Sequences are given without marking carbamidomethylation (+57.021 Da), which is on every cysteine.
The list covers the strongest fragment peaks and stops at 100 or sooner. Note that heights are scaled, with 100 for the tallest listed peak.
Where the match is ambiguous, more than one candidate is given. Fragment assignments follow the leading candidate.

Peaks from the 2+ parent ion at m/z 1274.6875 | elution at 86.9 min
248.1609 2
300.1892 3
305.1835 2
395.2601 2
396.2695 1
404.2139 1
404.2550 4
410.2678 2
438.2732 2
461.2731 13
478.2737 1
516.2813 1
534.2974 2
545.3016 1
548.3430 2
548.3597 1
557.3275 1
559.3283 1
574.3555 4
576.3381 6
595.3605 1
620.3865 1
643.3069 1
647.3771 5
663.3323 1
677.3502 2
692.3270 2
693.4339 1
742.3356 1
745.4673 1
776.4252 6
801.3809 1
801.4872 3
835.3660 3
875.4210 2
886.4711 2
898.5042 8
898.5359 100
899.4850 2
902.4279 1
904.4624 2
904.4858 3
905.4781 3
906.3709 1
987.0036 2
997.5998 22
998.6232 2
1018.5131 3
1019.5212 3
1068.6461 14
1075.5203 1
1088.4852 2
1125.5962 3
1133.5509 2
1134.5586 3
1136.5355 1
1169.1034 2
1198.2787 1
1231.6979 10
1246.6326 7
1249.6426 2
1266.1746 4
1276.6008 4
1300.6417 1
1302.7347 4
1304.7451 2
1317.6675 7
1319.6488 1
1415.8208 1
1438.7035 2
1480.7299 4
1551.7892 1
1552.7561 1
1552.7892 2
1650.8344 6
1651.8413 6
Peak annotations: 248.1609 = y2 +TK, 305.1835 = y3 +G, 404.2550 = y4 +V, 461.2731 = y5 +G, 574.3555 = y6 +I, 801.4872 = y9 +GGL, 898.5359 = y10 +P, 997.5998 = y11 +V, 1068.6461 = y12 +A, 1231.6979 = y13 +Y, 1302.7347 = y14 +A, 1415.8208 = y15 +L, 987.0036 = y20^2+, 300.1892 = b3 +IVS, 576.3381 = b5 +LY, 647.3771 = b6 +A, 776.4252 = b7 +E, 904.4858 = b8 +Q, 1018.5131 = b9 +N, 1133.5509 = b10 +D, 1246.6326 = b11 +L, 1317.6675 = b12 +A, 1480.7299 = b13 +Y, 1551.7892 = b14 +A, 1650.8344 = b15 +V, 557.3275 = y6-NH3, 395.2601 = b4-H2O, 886.4711 = b8-H2O, 1300.6417 = b12-NH3, 548.3430 = a5, 1266.1746 = parent-NH3^2+, 438.2732 = internal PGGLI, 1019.5212 = b9 M+1, 1552.7892 = b14 M+1, 1651.8413 = b15 M+1
Assignment: IVSLYAEQNDLAYAVPGGLIGVGTK
ID confidence: very strong, 99%
Modifications: none | Theoretical neutral mass: 2547.3585 Da | Explained intensity: 78% | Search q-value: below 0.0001

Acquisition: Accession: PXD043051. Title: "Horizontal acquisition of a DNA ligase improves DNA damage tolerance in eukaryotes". Taxon: Adineta vaga. Recorded for this sample: material: whole animal soluble protein extract. Digested with trypsin. Source instrument: timsTOF Pro.